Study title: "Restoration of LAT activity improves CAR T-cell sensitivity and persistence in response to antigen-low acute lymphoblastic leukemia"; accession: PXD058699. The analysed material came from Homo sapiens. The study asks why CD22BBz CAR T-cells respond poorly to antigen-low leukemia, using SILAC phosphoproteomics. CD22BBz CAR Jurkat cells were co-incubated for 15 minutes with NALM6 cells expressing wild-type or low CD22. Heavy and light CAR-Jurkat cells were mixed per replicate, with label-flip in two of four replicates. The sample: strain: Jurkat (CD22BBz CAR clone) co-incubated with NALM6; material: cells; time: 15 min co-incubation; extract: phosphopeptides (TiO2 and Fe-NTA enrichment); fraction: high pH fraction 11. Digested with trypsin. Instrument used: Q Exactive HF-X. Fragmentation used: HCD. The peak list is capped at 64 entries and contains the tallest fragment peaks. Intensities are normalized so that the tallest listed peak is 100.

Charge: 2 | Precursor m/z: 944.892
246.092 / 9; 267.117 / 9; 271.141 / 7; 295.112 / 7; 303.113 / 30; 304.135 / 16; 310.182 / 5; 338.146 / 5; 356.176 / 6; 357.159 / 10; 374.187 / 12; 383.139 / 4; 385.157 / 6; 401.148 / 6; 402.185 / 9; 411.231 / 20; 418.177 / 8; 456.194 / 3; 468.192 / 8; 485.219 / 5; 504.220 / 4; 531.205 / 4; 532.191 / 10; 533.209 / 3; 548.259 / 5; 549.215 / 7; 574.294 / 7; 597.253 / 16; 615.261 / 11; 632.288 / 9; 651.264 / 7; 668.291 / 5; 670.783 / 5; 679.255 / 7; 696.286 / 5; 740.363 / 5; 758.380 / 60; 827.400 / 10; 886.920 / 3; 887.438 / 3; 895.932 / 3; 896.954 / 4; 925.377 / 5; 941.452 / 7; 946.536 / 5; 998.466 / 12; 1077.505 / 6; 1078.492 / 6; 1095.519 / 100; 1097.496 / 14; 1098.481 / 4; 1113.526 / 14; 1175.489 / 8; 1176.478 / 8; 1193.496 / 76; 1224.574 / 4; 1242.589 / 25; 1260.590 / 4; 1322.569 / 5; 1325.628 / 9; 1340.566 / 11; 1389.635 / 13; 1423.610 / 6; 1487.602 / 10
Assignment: MNGVM(ox)FPGNS(ph)PSYTER(+6) (confidence 0.99)
Molecular formula: C70[13C]6H116N21O29PS2 | Calculated monoisotopic mass: 1887.7628 Da | Bonds covered: 10 of 15 | Species: Homo sapiens | Neutral mass: 1887.769 Da | Order not shown by the fragments: M1-N2, P7-N9, P11-S12, E15-R16
Ions assigned: b2+ (246.092); internal-M(ox)F-CO (267.117); internal-NGV (271.141); internal-M(ox)F (295.112); b3+ (303.113); internal-GVM(ox) (304.135); y2+ (310.182); a4+ (374.187); b4-NH3+ (385.157); b4+ (402.185); y3+ (411.231); internal-NGVM(ox) (418.177); b5-CH4SO+ (485.219); b5-H2O+ (531.205); b5-NH3+ (532.191); y10-H3PO4++ (548.259); b5+ (549.215); y4+ (574.294); y10++ (597.253); b6-CH4SO+ (632.288); a6+ (668.291); y11++ (670.783); b6-NH3+ (679.255); b6+ (696.286); y6-H2O+ (740.363); y6+ (758.380); y7-H3PO4+ (827.400); y7+ (925.377); y8-H3PO4+ (941.452); y9-H3PO4+ (998.466); y10-H3PO4+ (1095.519); y10-H2O+ (1175.489); y10-NH3+ (1176.478); y10+ (1193.496); y11-H3PO4+ (1242.589); y11+ (1340.566); y12-H3PO4+ (1389.635); y12-CH4SO+ (1423.610); y12+ (1487.602)